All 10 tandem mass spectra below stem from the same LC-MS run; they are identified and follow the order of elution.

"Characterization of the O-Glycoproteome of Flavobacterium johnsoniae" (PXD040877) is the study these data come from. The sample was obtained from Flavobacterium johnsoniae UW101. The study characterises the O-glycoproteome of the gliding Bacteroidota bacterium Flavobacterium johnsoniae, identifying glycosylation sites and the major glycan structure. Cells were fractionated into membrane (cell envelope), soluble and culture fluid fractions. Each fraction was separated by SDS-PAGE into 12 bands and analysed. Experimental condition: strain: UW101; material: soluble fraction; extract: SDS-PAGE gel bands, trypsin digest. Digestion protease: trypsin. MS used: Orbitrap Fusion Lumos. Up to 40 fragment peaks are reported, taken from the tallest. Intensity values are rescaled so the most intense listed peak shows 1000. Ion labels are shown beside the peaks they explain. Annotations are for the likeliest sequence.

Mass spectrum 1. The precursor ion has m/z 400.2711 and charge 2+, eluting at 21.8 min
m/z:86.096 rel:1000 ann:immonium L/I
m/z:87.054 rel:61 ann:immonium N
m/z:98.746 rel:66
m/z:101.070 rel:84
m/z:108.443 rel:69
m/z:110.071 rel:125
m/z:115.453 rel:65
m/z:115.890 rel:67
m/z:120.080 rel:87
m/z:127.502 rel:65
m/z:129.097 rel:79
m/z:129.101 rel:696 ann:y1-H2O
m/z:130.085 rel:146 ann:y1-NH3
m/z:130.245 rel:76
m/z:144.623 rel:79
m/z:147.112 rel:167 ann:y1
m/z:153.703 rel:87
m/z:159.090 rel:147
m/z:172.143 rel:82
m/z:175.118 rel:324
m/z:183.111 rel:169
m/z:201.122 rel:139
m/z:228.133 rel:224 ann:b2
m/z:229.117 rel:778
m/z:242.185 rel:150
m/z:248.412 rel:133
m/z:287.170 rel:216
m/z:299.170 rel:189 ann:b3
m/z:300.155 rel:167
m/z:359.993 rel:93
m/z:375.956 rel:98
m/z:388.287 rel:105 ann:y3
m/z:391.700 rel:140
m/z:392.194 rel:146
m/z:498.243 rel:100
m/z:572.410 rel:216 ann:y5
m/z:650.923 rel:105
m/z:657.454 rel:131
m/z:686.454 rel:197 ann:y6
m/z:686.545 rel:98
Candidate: LNALLKK (prob. 0.95)

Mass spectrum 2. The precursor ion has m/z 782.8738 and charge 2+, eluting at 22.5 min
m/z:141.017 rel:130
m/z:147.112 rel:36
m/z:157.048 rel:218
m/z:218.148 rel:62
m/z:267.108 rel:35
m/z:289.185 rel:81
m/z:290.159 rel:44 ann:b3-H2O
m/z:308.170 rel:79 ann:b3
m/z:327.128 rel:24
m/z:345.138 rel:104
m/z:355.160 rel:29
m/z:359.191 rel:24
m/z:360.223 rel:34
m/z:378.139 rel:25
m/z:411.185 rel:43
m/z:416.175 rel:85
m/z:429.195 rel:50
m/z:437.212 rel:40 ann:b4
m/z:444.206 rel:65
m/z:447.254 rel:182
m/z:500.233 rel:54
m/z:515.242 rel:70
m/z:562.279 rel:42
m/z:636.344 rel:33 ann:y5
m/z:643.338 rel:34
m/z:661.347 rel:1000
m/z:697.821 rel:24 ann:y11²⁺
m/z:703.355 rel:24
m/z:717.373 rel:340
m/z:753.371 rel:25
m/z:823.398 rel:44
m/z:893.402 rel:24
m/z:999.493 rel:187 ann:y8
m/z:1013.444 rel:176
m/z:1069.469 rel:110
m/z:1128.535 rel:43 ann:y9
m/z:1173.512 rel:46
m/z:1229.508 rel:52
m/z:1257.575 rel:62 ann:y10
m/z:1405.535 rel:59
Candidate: GLHEEPHEIANYR (prob. 0.90)

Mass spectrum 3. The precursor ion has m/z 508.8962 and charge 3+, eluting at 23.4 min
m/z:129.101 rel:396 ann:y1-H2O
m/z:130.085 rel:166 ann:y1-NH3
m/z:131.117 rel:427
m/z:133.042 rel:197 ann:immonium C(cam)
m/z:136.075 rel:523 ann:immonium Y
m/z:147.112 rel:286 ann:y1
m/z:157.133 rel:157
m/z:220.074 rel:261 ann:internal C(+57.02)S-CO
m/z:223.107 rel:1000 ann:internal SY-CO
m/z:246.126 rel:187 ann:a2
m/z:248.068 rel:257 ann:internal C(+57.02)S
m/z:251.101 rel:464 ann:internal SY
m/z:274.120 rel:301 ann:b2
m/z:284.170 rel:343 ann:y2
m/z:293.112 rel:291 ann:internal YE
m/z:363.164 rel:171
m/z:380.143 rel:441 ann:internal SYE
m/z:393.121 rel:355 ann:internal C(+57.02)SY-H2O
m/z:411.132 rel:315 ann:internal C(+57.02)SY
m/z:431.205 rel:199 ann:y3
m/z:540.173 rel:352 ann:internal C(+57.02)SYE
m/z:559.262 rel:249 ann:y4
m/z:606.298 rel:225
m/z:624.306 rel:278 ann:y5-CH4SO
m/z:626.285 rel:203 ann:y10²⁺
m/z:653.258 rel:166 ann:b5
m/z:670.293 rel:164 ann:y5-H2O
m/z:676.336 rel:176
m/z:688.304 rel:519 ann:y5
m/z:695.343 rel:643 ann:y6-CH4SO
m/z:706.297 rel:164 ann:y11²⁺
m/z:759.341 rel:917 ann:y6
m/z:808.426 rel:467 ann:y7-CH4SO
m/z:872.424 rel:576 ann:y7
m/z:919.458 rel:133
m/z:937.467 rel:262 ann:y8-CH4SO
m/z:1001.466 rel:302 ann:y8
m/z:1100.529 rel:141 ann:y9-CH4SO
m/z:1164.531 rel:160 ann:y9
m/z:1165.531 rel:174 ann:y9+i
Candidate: IC(+57.02)SYELAEQM(+15.99)HK (prob. 0.99)

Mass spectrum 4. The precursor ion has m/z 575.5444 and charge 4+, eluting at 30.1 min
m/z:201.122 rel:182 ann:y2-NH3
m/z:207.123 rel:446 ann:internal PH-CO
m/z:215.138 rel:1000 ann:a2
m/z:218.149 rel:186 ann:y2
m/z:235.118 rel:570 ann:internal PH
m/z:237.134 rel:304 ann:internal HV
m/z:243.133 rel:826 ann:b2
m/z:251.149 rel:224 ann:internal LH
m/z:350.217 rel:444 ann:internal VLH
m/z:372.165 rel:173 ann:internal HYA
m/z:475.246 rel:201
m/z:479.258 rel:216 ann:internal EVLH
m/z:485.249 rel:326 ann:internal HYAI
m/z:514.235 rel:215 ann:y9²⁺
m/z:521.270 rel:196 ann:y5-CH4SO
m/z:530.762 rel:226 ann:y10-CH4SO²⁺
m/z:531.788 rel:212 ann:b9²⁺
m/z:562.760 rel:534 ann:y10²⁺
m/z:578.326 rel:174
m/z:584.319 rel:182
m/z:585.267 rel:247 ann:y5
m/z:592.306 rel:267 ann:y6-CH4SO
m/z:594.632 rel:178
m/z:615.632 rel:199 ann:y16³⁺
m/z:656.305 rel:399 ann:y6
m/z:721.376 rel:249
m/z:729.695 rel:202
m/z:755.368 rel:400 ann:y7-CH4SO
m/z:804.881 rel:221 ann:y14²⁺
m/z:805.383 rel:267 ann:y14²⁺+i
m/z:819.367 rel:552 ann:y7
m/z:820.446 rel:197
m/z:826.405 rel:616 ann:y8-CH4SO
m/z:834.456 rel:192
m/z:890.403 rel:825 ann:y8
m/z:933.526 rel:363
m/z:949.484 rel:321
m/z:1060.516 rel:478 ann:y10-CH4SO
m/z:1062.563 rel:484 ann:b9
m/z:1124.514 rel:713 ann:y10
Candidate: IEVLHVHYAIPHAYAGYM(+15.99)AK (prob. 0.99)

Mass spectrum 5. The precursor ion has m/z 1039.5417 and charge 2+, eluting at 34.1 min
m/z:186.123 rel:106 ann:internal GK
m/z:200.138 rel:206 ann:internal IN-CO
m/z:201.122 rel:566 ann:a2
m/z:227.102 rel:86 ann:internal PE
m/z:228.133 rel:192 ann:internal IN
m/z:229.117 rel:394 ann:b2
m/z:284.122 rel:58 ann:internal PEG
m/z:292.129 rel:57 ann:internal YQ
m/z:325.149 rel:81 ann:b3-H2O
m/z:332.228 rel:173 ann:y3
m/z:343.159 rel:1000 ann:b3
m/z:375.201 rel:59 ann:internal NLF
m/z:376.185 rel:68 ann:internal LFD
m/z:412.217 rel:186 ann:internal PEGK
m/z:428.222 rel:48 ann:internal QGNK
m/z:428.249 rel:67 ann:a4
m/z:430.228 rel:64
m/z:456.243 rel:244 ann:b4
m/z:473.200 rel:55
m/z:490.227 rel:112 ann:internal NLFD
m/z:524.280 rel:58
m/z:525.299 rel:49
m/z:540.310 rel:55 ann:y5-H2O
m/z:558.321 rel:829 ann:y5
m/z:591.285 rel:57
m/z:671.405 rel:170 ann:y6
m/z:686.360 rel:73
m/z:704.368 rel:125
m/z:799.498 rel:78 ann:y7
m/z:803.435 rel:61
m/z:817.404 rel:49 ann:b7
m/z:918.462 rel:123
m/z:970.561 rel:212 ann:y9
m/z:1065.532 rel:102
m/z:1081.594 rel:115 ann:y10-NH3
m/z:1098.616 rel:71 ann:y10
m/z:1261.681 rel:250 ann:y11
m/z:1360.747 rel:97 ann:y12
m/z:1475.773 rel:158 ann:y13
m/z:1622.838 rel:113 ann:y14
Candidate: DINLFDVYQGNKLPEGKK (prob. 0.99)

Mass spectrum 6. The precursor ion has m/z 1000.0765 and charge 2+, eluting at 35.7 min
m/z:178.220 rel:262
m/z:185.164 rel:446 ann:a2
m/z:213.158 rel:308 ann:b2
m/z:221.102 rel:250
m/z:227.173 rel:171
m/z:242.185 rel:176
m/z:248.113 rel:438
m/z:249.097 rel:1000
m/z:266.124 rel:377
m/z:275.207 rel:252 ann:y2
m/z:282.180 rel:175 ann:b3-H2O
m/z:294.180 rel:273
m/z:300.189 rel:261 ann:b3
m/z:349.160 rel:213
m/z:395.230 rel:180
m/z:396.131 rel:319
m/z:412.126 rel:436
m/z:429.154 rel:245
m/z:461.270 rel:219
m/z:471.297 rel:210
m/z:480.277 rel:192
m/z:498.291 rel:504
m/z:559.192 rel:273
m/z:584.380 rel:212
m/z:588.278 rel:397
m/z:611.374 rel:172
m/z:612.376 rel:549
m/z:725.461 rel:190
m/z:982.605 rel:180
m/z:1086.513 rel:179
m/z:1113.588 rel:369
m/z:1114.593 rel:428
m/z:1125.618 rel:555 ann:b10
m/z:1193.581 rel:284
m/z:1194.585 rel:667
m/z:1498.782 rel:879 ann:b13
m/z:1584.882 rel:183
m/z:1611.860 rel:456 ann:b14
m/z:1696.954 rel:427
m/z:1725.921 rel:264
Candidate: LVSLALEERNPFEIIKK (prob. 0.90)

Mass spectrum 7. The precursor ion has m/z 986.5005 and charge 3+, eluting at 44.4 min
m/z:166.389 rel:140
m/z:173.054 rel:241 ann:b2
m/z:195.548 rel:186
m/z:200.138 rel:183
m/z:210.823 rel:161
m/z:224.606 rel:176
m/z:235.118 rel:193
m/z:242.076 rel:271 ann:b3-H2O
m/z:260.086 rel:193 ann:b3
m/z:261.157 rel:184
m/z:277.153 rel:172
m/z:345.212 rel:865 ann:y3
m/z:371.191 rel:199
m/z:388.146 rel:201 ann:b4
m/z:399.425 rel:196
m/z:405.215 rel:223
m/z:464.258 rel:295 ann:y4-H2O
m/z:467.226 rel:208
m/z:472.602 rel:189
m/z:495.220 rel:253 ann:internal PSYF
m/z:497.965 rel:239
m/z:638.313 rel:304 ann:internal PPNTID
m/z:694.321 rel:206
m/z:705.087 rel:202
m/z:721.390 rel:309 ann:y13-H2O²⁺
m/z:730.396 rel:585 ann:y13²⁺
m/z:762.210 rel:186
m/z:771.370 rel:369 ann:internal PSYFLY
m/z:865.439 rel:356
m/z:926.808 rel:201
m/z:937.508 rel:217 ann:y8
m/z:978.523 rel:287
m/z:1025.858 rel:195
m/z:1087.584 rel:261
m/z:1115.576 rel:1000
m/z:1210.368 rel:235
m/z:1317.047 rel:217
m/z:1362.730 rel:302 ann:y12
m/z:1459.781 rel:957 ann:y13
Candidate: DGSQPSYFLYLQVPPNTIDINIHPTK (prob. 0.90)

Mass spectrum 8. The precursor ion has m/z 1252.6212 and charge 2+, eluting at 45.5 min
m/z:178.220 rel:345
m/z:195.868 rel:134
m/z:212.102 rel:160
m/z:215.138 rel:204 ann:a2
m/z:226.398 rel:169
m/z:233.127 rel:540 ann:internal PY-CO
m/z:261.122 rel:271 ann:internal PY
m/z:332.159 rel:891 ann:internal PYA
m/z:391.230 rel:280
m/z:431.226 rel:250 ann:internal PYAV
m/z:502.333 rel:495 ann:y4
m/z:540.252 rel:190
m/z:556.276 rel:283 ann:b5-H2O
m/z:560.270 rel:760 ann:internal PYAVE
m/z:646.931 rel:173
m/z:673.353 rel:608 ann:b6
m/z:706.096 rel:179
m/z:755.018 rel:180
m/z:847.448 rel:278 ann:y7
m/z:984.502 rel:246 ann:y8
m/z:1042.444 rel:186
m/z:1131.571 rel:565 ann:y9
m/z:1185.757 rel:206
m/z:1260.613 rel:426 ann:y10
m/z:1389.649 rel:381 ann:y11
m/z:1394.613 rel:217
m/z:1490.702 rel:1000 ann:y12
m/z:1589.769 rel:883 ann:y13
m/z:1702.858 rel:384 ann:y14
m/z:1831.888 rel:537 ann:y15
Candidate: EIPYAVEIVTEEFHETDTIIR (prob. 0.99)

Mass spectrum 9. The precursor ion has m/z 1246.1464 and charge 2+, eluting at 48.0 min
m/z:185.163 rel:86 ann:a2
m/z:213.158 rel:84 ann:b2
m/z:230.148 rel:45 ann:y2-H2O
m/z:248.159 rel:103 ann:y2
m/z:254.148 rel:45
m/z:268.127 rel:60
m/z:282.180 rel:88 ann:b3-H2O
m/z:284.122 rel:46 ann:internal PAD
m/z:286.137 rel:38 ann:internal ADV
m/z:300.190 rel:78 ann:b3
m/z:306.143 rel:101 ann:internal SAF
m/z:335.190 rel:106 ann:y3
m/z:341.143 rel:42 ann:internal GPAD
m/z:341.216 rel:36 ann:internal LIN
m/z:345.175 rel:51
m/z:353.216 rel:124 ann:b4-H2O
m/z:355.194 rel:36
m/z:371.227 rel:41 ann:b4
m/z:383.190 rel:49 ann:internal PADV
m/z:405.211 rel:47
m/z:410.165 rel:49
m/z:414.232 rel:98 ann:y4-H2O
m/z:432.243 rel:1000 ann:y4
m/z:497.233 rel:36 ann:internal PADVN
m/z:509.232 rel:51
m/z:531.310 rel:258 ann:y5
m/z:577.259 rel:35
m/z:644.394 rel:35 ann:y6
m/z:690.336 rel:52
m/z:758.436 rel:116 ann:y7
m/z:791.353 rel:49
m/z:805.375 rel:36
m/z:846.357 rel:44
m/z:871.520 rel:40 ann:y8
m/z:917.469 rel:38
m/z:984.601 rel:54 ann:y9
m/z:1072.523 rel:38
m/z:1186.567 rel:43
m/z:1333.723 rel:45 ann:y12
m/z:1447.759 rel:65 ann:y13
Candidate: VISAFSGPADVNSFDLINIVPSTK (prob. 0.99)

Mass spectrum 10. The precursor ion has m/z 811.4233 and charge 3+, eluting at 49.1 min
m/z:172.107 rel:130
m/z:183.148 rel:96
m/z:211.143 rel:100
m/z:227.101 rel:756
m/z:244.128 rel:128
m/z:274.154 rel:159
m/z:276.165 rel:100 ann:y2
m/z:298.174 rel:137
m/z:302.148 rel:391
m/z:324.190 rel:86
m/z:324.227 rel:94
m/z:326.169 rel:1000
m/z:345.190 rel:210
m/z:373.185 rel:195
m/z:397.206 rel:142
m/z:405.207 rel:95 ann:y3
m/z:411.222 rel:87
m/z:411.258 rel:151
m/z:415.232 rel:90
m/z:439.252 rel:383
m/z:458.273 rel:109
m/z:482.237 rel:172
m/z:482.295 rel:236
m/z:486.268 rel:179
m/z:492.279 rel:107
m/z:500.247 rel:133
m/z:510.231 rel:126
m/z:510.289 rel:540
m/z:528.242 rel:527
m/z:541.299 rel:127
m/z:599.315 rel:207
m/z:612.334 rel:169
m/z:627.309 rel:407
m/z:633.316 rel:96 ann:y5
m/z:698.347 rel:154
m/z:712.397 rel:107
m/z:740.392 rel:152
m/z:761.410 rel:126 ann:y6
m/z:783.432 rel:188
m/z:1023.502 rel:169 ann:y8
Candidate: (-17.03)-QSGVKPILLFDDIFDKLDETR (prob. 0.90)